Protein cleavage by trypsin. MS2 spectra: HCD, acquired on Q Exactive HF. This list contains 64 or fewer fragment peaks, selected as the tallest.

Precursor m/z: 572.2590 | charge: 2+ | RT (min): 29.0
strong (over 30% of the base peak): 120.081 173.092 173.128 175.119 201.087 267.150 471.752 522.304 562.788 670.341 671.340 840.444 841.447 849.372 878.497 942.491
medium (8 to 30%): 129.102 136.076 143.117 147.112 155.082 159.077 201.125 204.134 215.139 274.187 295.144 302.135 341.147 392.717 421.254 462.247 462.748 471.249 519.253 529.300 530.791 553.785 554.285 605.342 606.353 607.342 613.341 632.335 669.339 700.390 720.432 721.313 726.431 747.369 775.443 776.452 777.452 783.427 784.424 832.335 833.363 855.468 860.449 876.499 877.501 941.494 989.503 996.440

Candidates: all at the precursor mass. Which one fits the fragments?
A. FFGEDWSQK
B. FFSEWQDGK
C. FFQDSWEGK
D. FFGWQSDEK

Option C, FFQDSWEGK.

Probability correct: 99%
Ion assignments:
m/z 147.11: y1 +K
m/z 204.13: y2 +G
m/z 519.25: y4 +WE
m/z 721.31: y6 +DS
m/z 849.37: y7 +Q
m/z 996.44: y8 +F
m/z 295.14: b2 +FF
m/z 129.10: y1-H2O
m/z 267.15: a2
m/z 120.08: immonium F
Likely interfering peptide: AETGLM[Oxidation]TFVR/2 at m/z 570.79, with y1 175.12, b2 201.09, y2 274.19, b3 302.14, y3 421.25, y4 522.30, y5 669.34